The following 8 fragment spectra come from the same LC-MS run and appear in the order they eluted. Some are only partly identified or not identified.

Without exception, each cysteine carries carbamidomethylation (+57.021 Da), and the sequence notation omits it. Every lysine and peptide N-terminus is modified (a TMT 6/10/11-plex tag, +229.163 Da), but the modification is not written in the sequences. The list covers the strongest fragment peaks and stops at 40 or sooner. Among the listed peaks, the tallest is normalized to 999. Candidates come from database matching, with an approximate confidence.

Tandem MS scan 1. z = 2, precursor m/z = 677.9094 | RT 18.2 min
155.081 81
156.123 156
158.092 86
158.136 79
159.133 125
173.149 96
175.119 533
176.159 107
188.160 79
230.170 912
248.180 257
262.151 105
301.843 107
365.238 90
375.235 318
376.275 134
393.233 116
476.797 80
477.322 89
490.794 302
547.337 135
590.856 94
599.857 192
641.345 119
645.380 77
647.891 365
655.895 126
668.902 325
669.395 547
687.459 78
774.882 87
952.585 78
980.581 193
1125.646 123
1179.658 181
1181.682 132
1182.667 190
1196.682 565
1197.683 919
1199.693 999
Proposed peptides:
#1 YKTEISR: fairly high, 90%
Explained peaks: {"175.119": "y1", "262.151": "y2", "375.235": "y3", "393.233": "b1", "980.581": "b4", "490.794": "b4²⁺", "547.337": "b5²⁺", "590.856": "b6²⁺", "158.092": "y1-NH3", "365.238": "a1", "952.585": "a4", "668.902": "precursor-H2O²⁺", "669.395": "precursor-NH3²⁺", "230.170": "cleaved tag"}

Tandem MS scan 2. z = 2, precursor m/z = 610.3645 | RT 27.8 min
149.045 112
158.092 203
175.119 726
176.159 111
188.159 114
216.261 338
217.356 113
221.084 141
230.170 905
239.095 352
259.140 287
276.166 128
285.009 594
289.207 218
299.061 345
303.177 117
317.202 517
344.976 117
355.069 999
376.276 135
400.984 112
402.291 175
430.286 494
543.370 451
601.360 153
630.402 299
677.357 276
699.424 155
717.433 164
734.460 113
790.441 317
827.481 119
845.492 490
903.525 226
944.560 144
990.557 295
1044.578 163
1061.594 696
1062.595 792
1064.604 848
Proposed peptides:
#1 SIISSQVTR: high, 99%
Explained peaks: {"175.119": "y1", "276.166": "y2", "677.357": "y6", "790.441": "y7", "903.525": "y8", "317.202": "b1", "430.286": "b2", "543.370": "b3", "630.402": "b4", "717.433": "b5", "845.492": "b6", "944.560": "b7", "158.092": "y1-NH3", "259.140": "y2-NH3", "699.424": "b5-H2O", "827.481": "b6-H2O", "289.207": "a1", "402.291": "a2", "601.360": "precursor-H2O²⁺", "230.170": "cleaved tag"}

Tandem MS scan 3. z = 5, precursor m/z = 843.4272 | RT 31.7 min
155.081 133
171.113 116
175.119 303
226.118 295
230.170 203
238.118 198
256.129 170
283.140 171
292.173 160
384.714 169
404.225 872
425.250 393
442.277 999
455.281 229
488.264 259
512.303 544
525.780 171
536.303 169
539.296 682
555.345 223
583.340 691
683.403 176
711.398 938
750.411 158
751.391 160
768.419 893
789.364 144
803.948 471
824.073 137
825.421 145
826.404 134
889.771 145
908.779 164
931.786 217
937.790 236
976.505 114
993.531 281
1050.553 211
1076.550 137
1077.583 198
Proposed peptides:
#1 GPAGAQGPQGPTGLSGPTGEMGQTGSDGKDGAKGDTGAR: low, 60%
#2 something unlisted: low, 40%
Explained peaks: {"175.119": "y1", "404.225": "y4", "455.281": "b3", "512.303": "b4", "583.340": "b5", "711.398": "b6", "768.419": "b7", "993.531": "b9", "1050.553": "b10", "750.411": "b7-H2O", "751.391": "b7-NH3", "976.505": "b9-NH3", "555.345": "a5", "683.403": "a6", "155.081": "GP internal", "171.113": "GL internal", "226.118": "PQ internal", "238.118": "GPT-H2O internal", "256.129": "GPT internal", "283.140": "QGP internal", "230.170": "cleaved tag"}

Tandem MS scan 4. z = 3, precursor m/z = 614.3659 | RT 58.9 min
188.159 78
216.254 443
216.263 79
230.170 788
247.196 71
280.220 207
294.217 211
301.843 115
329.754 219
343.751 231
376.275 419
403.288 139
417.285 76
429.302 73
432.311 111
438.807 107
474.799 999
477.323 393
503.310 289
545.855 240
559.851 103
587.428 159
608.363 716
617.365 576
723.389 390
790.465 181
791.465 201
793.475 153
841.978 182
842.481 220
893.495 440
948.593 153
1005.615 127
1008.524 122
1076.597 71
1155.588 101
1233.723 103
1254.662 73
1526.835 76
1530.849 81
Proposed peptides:
#1 KVFDGIDMTK: high, 99%
Explained peaks: {"376.275": "y1", "477.323": "y2", "608.363": "y3", "723.389": "y4", "893.495": "y6", "1008.524": "y7", "1155.588": "y8", "1254.662": "y9", "587.428": "b1", "294.217": "b1²⁺", "343.751": "b2²⁺", "417.285": "b3²⁺", "948.593": "b4", "474.799": "b4²⁺", "1005.615": "b5", "503.310": "b5²⁺", "559.851": "b6²⁺", "1233.723": "b7", "617.365": "b7²⁺", "230.170": "cleaved tag"}

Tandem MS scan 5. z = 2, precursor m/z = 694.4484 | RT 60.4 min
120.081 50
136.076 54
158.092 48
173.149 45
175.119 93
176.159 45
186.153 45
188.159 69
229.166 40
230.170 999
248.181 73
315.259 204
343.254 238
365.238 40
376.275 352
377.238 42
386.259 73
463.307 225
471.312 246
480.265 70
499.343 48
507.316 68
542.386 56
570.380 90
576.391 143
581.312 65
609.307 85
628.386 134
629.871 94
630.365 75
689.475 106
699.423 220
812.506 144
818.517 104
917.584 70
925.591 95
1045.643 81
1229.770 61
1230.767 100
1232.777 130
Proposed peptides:
#1 AAVVTLLDK: very low, 35%
#2 something unlisted: medium, 65%
Explained peaks: {"376.275": "y1", "818.517": "y5", "917.584": "y6", "471.312": "b3", "570.380": "b4", "542.386": "a4", "230.170": "cleaved tag"}

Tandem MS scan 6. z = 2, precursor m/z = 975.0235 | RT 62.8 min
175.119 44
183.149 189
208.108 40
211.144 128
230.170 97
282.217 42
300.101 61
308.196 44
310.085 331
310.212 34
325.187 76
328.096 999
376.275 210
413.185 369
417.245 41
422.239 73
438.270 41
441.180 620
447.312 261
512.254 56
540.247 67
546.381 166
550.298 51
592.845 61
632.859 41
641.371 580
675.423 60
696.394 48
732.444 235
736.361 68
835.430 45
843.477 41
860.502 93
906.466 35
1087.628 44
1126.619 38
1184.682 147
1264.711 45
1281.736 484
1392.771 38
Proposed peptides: no reliable match

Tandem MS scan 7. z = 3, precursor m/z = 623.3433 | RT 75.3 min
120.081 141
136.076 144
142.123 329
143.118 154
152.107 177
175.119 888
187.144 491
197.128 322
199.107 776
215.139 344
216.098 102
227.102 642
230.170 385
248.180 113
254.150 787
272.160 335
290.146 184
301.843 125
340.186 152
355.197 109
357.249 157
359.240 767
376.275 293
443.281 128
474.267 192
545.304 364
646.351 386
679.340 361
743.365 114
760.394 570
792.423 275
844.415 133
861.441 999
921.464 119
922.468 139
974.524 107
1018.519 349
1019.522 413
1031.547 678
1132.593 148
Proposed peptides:
#1 EVSTNTAMIQTSK: very low, 35%
#2 something unlisted: medium, 65%
Explained peaks: {"376.275": "y1", "545.304": "b3", "646.351": "b4", "760.394": "b5", "861.441": "b6", "359.240": "y1-NH3", "743.365": "b5-NH3", "844.415": "b6-NH3"}

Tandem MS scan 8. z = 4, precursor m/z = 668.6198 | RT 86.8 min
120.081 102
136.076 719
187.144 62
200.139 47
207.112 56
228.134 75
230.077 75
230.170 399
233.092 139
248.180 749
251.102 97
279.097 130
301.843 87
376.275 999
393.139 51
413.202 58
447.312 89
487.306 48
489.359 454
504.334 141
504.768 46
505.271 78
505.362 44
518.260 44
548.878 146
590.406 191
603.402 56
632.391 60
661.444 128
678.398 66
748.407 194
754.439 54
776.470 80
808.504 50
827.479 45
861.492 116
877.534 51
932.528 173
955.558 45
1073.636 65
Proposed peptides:
#1 YDNLEFHHLSIPSLDATLK: fairly high, 90%
Explained peaks: {"376.275": "y1", "489.359": "y2", "590.406": "y3", "661.444": "y4", "776.470": "y5", "1073.636": "y8", "200.139": "NL-CO internal", "228.134": "NL internal", "230.077": "DN internal", "413.202": "PSLD internal", "120.081": "immonium F", "136.076": "immonium Y", "230.170": "cleaved tag"}

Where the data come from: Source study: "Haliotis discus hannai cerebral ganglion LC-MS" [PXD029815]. The biological source of the sample is Haliotis discus hannai. Experimental condition: run type: fraction series; material: cerebral ganglion; time of day: 00:00 (group D) and 12:00 (group L) mixed in TMT set. Digestion enzyme: trypsin. For these measurements the instrument was LTQ FT and fragmentation was done by HCD.